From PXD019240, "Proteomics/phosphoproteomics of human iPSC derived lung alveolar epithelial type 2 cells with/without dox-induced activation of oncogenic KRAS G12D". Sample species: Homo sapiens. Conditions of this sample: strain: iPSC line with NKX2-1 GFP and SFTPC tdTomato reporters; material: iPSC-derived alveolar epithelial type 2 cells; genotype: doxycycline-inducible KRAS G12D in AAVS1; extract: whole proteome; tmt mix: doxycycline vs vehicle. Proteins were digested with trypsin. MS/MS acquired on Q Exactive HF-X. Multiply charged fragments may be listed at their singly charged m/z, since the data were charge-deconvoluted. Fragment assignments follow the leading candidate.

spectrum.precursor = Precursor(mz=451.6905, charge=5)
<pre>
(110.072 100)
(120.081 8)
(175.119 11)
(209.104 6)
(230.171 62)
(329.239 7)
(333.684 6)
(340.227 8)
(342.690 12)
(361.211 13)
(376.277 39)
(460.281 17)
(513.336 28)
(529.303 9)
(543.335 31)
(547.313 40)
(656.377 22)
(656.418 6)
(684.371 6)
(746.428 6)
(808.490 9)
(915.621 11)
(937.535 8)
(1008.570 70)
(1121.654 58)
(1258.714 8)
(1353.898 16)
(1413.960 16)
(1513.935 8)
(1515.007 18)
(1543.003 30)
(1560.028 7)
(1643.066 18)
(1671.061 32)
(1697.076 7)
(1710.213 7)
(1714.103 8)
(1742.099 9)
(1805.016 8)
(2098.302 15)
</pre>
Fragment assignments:
| m/z | ion |
|---|---|
| 376.277 | y1 |
| 513.336 | y2 |
| 656.418 | y7++ |
| 1413.960 | b6 |
| 1543.003 | b7 |
| 1671.061 | b8 |
| 1742.099 | b9 |
| 1515.007 | a7 |
| 1643.066 | a8 |
| 1714.103 | a9 |
| 110.072 | imm H |
| 230.171 | whole tag |
Match: [+229.1629]-IK[+229.1629]GWIK[+229.1629]EQAHK[+229.1629], 99%
Modified residues: a TMT 6/10/11-plex tag on the N-terminus, a TMT 6/10/11-plex tag on K2, a TMT 6/10/11-plex tag on K6 and a TMT 6/10/11-plex tag on K11
Formula: C94[13C]16H180N22[15N]4O23
Monoisotopic mass: 2253.4133 Da
Mass error: +1.3 ppm
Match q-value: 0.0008
Protein: E3 ubiquitin-protein ligase TRIP12 (TRIP12, Q14669)
Position in protein: 1089-1099
Protein's organism: Homo sapiens
Observed mass: 2253.416 Da